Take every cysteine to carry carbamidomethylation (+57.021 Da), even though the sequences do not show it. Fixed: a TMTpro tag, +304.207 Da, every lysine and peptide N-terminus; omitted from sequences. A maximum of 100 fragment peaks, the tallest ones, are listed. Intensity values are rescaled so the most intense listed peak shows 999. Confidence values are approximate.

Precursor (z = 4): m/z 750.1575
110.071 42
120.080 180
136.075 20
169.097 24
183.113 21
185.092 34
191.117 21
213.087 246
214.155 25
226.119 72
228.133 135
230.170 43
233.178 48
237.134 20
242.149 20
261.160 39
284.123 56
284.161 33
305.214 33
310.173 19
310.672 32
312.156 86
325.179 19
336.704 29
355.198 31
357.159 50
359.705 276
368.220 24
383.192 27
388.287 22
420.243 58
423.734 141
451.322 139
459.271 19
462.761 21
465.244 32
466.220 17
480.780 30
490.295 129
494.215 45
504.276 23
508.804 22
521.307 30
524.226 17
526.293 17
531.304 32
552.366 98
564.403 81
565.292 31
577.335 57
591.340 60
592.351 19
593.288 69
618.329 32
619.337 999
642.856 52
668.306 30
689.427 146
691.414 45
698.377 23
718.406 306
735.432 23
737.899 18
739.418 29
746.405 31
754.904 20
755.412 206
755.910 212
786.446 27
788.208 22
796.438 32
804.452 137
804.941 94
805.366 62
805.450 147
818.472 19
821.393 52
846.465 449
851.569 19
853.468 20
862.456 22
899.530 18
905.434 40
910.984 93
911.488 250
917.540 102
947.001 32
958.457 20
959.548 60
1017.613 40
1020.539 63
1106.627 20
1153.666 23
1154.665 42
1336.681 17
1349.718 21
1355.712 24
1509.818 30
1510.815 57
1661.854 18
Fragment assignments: {"y1 +K": 451.32, "y2 +T": 552.37, "y3 +H": 689.43, "y4 +D": 804.45, "y5 +I": 917.54, "y5^2": 459.27, "y6^2 +V": 508.80, "y7 +H": 1153.67, "y7^2": 577.34, "y8^2 +M": 642.86, "y10 +PQ": 1509.82, "y10^2": 755.41, "y11^2 +V": 804.94, "y12^2 +D": 862.46, "y13^2 +P": 910.98, "b3 +GGA": 490.30, "b4 +E": 619.34, "b5 +V": 718.41, "b6 +Q": 846.47, "b7 +I": 959.55, "b8 +F": 1106.63, "y3-NH3^2": 336.70, "y4-H2O": 786.45, "y5-H2O": 899.53, "y9-NH3^2": 698.38, "y10-H2O^2": 746.41, "y11-NH3^2": 796.44, "a4": 591.34, "a6": 818.47, "int AP": 169.10, "int PD-CO": 185.09, "int PD": 213.09, "int QI-CO": 214.16, "int PQ": 226.12, "int VQ": 228.13, "int HV": 237.13, "int QI": 242.15, "int IF": 261.16, "int APD": 284.12, "int PDV": 312.16, "int PQM": 357.16, "int APDV": 383.19, "int HVID": 465.24, "int PQMH": 494.22, "int PQMHV": 593.29, "int PDVPQM": 668.31, "Imm-H": 110.07, "Imm-F": 120.08, "intact tag": 305.21, "y10^2 iso1": 755.91, "y11^2 iso1": 805.45}
Peptide: GGAEVQIFAPDVPQMHVIDHTK, probability 0.99
Elemental formula: C122[13C]14H215N31[15N]4O38S; Mass error: -1.0 ppm; Share of listed intensity explained: 71%; Protein match: Glutamine amidotransferase-like class 1 domain-containing protein 3, mitochondrial (GATD3, P0DPI2); Protein positions: 73-94

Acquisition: Source species: Homo sapiens. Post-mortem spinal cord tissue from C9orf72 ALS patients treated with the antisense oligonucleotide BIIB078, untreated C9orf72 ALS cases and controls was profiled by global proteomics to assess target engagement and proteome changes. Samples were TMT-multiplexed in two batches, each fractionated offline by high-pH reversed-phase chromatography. Sample details: run type: fraction series; material: spinal cord tissue; extract: high-pH reversed-phase peptide fraction; fraction: 87. Digestion of the proteins employed trypsin. The instrument was Orbitrap Astral, and the fragmentation method was HCD.